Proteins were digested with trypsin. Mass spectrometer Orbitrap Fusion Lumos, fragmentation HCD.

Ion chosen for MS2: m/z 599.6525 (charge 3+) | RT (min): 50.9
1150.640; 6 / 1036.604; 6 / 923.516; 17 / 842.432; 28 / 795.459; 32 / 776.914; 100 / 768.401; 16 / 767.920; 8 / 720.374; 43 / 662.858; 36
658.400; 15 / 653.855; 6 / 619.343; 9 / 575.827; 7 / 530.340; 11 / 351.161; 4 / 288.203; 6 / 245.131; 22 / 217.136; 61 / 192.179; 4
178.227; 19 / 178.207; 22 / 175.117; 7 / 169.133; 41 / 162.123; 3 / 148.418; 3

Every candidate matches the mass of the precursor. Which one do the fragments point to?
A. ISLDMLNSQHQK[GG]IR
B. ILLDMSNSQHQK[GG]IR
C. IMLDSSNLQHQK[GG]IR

The peptide is IMLDSSNLQHQK[GG]IR (C).

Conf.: 0.99
Fragment assignments: 175.117 = y(1); 288.203 = y(2); 530.340 = y(3); 658.400 = y(4); 795.459 = y(5); 923.516 = y(6); 1036.604 = y(7); 1150.640 = y(8); 575.827 = y(8)++; 619.343 = y(9)++; 662.858 = y(10)++; 720.374 = y(11)++; 776.914 = y(12)++; 842.432 = y(13)++; 245.131 = b(2); 653.855 = y(10)-H2O++; 768.401 = y(12)-NH3++; 217.136 = a(2)